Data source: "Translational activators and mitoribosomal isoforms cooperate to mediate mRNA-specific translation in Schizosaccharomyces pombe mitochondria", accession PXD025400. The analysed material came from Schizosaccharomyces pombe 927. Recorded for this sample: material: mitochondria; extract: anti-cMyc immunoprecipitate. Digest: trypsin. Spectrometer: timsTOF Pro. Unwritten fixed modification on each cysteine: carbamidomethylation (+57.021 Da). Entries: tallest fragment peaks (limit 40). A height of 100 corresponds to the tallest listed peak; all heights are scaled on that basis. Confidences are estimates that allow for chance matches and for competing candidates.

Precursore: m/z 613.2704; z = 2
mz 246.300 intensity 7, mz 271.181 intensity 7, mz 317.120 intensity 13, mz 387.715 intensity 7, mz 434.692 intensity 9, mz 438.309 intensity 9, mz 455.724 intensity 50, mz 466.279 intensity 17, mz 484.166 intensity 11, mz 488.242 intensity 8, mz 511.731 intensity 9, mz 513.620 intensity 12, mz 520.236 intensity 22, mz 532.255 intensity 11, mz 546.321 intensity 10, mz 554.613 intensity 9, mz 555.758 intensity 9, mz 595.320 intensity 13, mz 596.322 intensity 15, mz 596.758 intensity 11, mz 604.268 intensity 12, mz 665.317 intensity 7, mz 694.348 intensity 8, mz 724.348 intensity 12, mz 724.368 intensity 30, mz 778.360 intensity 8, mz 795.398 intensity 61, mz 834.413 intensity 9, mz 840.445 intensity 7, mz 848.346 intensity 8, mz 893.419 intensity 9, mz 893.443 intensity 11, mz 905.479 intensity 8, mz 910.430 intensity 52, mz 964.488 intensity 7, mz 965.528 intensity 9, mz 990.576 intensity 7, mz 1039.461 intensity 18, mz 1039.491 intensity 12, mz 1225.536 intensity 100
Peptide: DAEDAEEKYR
Posterior probability: 0.99
Molecular formula: C50H76N14O22
Precursor mass error: +0.3 ppm
Explained intensity: 63%
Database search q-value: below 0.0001
From protein: Protein lsd90 (lsd90, A9ZLL8)
Organism: Schizosaccharomyces pombe
Residues the ladder does not order: K8-R10
What each peak is:
mz 246.300 intensity 7 (unknown), mz 271.181 intensity 7 (unknown), mz 317.120 intensity 13 (unknown), mz 387.715 intensity 7 (unknown), mz 434.692 intensity 9 (unknown), mz 438.309 intensity 9 (unknown), mz 455.724 intensity 50 (y_7^2+), mz 466.279 intensity 17 (y_3), mz 484.166 intensity 11 (b_5-18), mz 488.242 intensity 8 (unknown), mz 511.731 intensity 9 (y_8-17^2+), mz 513.620 intensity 12 (unknown), mz 520.236 intensity 22 (y_8^2+), mz 532.255 intensity 11 (unknown), mz 546.321 intensity 10 (unknown), mz 554.613 intensity 9 (unknown), mz 555.758 intensity 9 (y_9^2+), mz 595.320 intensity 13 (y_4), mz 596.322 intensity 15 (unknown), mz 596.758 intensity 11 (unknown), mz 604.268 intensity 12 (precursor-18^2+), mz 665.317 intensity 7 (unknown), mz 694.348 intensity 8 (unknown), mz 724.348 intensity 12 (unknown), mz 724.368 intensity 30 (y_5), mz 778.360 intensity 8 (y_6-17), mz 795.398 intensity 61 (y_6), mz 834.413 intensity 9 (unknown), mz 840.445 intensity 7 (unknown), mz 848.346 intensity 8 (unknown), mz 893.419 intensity 9 (unknown), mz 893.443 intensity 11 (unknown), mz 905.479 intensity 8 (unknown), mz 910.430 intensity 52 (y_7), mz 964.488 intensity 7 (unknown), mz 965.528 intensity 9 (unknown), mz 990.576 intensity 7 (unknown), mz 1039.461 intensity 18 (y_8), mz 1039.491 intensity 12 (unknown), mz 1225.536 intensity 100 (precursor)